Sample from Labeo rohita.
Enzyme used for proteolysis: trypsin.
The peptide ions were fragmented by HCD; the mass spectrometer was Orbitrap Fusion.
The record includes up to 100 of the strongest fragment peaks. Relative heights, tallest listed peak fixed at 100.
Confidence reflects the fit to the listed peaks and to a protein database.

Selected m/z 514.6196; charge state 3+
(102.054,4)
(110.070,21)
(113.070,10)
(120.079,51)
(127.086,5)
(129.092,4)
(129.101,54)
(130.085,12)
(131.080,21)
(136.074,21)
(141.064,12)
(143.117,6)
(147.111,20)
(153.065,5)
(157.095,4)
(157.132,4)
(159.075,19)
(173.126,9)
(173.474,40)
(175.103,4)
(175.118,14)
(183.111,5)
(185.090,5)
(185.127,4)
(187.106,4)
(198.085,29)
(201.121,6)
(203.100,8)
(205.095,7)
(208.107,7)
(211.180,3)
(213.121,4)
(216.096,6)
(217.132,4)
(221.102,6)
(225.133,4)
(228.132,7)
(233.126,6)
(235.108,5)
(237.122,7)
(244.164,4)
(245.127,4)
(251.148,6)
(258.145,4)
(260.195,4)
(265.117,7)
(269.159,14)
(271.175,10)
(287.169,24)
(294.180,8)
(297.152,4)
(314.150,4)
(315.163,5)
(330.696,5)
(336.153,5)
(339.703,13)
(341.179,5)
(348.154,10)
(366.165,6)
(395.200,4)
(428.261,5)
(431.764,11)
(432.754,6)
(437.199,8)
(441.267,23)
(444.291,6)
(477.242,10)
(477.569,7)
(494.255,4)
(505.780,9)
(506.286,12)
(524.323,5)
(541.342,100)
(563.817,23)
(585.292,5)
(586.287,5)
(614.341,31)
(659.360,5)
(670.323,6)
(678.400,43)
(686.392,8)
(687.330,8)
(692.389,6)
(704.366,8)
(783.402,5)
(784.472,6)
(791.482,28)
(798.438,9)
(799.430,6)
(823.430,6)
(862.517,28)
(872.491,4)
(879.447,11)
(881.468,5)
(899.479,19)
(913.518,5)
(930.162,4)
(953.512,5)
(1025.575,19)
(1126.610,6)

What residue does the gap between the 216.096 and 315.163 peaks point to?
gap=99.067; residue=valine (V); residue mass=99.068

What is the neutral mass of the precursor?
It is 1540.837 Da, since (m/z − 1.00728) × 3 gives that value.

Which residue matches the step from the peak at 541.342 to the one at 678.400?
That is a gap of 137.058, so it matches histidine (H) (residue mass 137.059).

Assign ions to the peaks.
541.342 (y5+), 129.101 (internal-GV-CO), 678.400 (y6+), 614.341 (y11++), 198.085 (b3-H2O+), 862.517 (y8+), 791.482 (y7+), 287.169 (a4+), 563.817 (y10++), 136.074 (imm Y), 110.070 (imm H), 131.080 (a2+), 1025.575 (y9+), 159.075 (b2+), 175.118 (y1+), 339.703 (y6++), 141.064 (b2-H2O+), 431.764 (y8++), 348.154 (internal-TTY-H2O), 271.175 (y5++), 173.126 (internal-VT-CO), 437.199 (internal-TTYA), 203.100 (internal-TT), 265.117 (internal-TY), 237.122 (internal-TY-CO), 444.291 (y4+), 251.148 (internal-LH), 366.165 (internal-TTY), 201.121 (internal-VT), 692.389 (y13++), 216.096 (b3+), 336.153 (internal-TYA), 183.111 (internal-VT-H2O), 185.090 (internal-TT-H2O), 315.163 (b4+), 235.108 (internal-YA), 185.127 (internal-AL), 157.095 (internal-GV), 258.145 (internal-TGV), 157.132 (internal-AL-CO), 297.152 (b4-H2O+)

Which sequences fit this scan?
GTGVTTYALHPGVIR 99%

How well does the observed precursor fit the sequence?
The mass error is +0.5 ppm, as the calculated m/z is 514.6193.

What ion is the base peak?
m/z 541.342 represents y5+, namely the last 5 residues (PGVIR), charge 1+.

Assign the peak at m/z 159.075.
m/z 159.075: b2+, the first 2 residues (GT), charge 1+.